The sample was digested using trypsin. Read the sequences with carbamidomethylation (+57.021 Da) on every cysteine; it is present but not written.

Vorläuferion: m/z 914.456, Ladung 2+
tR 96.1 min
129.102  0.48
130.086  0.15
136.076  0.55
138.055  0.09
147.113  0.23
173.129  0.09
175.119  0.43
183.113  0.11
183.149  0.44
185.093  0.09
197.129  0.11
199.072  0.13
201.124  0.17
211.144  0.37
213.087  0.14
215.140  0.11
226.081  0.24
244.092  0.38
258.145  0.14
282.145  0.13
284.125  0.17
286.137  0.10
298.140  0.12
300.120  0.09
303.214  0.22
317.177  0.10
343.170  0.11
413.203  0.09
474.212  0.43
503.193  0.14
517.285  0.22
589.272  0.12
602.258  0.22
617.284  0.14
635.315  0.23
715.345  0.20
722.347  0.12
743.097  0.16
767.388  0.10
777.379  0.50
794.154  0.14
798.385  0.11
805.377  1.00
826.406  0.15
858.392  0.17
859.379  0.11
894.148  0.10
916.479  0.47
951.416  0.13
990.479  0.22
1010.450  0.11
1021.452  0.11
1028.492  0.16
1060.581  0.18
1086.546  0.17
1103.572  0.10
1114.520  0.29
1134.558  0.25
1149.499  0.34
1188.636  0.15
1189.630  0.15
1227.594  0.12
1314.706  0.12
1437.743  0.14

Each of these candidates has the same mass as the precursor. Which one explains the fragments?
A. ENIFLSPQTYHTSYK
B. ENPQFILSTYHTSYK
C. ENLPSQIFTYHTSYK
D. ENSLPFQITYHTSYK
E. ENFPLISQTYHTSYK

E, ENFPLISQTYHTSYK. Matched b and y ion counts: 4 for A, 4 for B, 4 for C, 4 for D and 7 for E.

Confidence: 0.90
Ion assignments: 136.076 Imm-Y | 129.102 y1-H2O | 244.092 b2 | 1114.520 y9 | 226.081 b2-H2O | 147.113 y1 | 635.315 y5 | 130.086 y1-NH3 | 1437.743 y12 | 1227.594 y10 | 798.385 y6 | 1010.450 y8-NH3